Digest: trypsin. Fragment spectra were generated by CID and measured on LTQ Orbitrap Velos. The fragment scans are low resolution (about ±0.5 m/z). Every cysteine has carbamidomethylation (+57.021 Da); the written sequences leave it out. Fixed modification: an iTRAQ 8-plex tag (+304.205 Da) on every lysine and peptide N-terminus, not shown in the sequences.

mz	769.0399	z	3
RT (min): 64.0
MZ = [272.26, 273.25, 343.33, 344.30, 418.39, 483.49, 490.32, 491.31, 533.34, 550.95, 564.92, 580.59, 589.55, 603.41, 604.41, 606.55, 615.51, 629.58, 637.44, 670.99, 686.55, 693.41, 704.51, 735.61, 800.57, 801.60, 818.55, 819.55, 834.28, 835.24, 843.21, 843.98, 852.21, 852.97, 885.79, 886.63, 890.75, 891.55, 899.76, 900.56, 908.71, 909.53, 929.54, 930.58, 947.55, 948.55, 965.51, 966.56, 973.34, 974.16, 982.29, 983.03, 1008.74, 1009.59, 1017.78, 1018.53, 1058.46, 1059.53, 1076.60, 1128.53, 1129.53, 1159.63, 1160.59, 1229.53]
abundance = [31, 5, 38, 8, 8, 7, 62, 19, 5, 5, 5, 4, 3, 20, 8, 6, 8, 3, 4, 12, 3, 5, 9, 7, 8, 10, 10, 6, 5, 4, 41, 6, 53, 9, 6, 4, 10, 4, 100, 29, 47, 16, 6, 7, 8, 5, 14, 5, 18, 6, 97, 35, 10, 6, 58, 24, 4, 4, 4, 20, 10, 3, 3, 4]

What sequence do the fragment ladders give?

Neutral mass 2304.098 Da (precursor m/z 769.0399, 3+).

y series, read from the C-terminus, starting from water plus a proton (19.018):
y2 272.26: +253.24 = maybe P + R; order not shown
y3 343.33: +71.07 = A
y4 490.32: +146.99 = F
y5 603.41: +113.09 = L/I
y6 704.51: +101.10 = T
y7 818.55: +114.04 = N
y9 1076.60: +258.05 = tentatively E + E
The last y ion falls 1228.51 short of MH+, which corresponds to residues not identified by this step

We read the b series from the N-terminus, starting from a proton (1.007):
b1 418.39: +417.38 = L/I with the terminal +304.21
b2 533.34: +114.95 = D
b3 693.41: +160.07 = C(+57.02)
b(n) 965.51: +272.10 = residues not identified by this step
b(n) 1128.53: +163.02 = Y
b(n) 1229.53: +101.00 = T

The steps fix LDC[272.10 Da]YT[258.05 Da]NTLFA[253.24 Da], where a mass stands for residues that they leave open. I and L are not distinguished.

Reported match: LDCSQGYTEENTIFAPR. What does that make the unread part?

272.10 Da is SQG, whose residues add up to 272.112.
258.05 Da is EE, whose residues add up to 258.085.
253.24 Da is PR, whose residues add up to 253.154.
Calculated mass 2304.100 Da; observed 2304.098 Da.

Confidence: 0.99
What each peak is:
- 899.76: b13-H2O 2+
- 982.29: b14 2+
- 490.32: y4
- 1017.78: b15 2+
- 852.21: b12 2+
- 908.71: b13 2+
- 843.21: b12-H2O 2+
- 343.33: y3
- 272.26: y2
- 1128.53: b7
- 603.41: y5
- 491.31: y4 isotope
- 965.51: b6
- 670.99: y11 2+ or b9-H2O 2+
- 818.55: y7
- 1008.74: b15-H2O 2+
- 1129.53: b7 isotope
- 801.60: b11 2+
- 704.51: y6
- 418.39: b1
- 947.55: y8 or b6-H2O
- 800.57: y7-H2O
- 604.41: y5 isotope
- 615.51: b8 2+
- 929.54: y8-H2O
- 819.55: y7 isotope
- 966.56: b6 isotope
- 533.34: b2
- 693.41: b3
- 1229.53: b8
- 1076.60: y9
- 686.55: y6-H2O
- 589.55: y10 2+
- 1159.63: y10-H2O